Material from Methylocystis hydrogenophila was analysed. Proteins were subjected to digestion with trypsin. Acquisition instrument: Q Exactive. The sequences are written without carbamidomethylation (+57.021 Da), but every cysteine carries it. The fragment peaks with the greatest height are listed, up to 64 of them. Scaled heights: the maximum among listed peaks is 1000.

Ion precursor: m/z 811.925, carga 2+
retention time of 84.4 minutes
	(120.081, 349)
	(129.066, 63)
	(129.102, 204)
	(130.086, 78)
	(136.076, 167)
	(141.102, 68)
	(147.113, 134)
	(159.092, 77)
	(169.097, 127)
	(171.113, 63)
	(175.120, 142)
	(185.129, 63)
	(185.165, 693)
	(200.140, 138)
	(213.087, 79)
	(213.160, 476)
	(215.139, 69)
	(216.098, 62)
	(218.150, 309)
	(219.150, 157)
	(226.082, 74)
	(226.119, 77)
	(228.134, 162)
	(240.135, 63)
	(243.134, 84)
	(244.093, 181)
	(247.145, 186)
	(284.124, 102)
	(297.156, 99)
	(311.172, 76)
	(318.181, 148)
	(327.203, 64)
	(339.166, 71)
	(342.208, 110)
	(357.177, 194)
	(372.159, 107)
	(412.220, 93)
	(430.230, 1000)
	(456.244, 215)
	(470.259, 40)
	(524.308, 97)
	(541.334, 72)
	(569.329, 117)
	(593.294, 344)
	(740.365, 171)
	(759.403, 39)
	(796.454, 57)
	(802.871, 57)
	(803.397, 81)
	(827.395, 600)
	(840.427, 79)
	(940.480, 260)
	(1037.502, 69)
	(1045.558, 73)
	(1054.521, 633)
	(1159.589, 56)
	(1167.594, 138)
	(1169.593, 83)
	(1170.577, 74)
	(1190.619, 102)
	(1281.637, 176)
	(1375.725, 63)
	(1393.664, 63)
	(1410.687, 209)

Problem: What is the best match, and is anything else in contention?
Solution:
#1 VLENINLSFYPDAK (confidence 0.99)

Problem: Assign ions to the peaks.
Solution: 120.081 [Imm-F]; 129.102 [y1-H2O]; 130.086 [y1-NH3]; 136.076 [Imm-Y]; 147.113 [y1]; 185.165 [a2]; 200.140 [y2-H2O]; 213.087 [internal-PD]; 213.160 [b2]; 215.139 [internal-LE-CO]; 216.098 [internal-EN-CO]; 218.150 [y2]; 226.082 [internal-EN-H2O]; 228.134 [internal-NI]; 243.134 [internal-LE]; 244.093 [internal-EN]; 284.124 [internal-PDA]; 339.166 [internal-LEN-H2O]; 342.208 [b3]; 357.177 [internal-LEN]; 412.220 [y4-H2O]; 430.230 [y4]; 456.244 [b4]; 470.259 [internal-LENI]; 541.334 [a5]; 569.329 [b5]; 593.294 [y5]; 740.365 [y6]; 796.454 [b7]; 827.395 [y7]; 940.480 [y8]; 1037.502 [y9-NH3]; 1054.521 [y9]; 1167.594 [y10]; 1281.637 [y11]; 1393.664 [y12-NH3]; 1410.687 [y12]

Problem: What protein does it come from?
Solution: Energy-dependent translational throttle protein EttA (ettA, A0A3G8M7Q9, Methylocystis rosea), residues 22 to 35.

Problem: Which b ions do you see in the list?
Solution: b2, b3, b4, b5 and b7.

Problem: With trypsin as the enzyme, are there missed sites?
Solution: No missed cleavages.